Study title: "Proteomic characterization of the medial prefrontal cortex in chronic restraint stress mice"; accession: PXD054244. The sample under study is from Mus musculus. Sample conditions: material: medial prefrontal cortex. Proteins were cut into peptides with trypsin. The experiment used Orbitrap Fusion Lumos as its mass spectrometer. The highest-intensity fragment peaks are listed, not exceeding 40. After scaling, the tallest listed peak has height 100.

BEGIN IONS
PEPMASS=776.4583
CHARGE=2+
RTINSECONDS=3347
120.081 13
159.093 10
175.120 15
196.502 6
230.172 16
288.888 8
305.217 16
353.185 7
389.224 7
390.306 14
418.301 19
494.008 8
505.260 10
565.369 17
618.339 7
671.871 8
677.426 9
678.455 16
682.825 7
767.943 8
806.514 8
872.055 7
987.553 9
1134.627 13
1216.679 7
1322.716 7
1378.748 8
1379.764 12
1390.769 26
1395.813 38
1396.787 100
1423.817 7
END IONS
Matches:
1. [TMTpro]-LFLQQIAGAMR, probability 99%
Precursor error: +6.0 ppm
Intensity explained: 37%
Bond coverage: 7 of 10
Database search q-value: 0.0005
Species: Mus musculus
Measured neutral mass: 1550.902 Da
Peak annotations: 175.120 -> y(1); 505.260 -> y(5); 618.339 -> y(6); 987.553 -> y(9); 1134.627 -> y(10); 418.301 -> b(1); 565.369 -> b(2); 678.455 -> b(3); 806.514 -> b(4); 390.306 -> a(1); 767.943 -> p-17^2+; 389.224 -> int. FLQ; 120.081 -> F immonium; 305.217 -> intact tag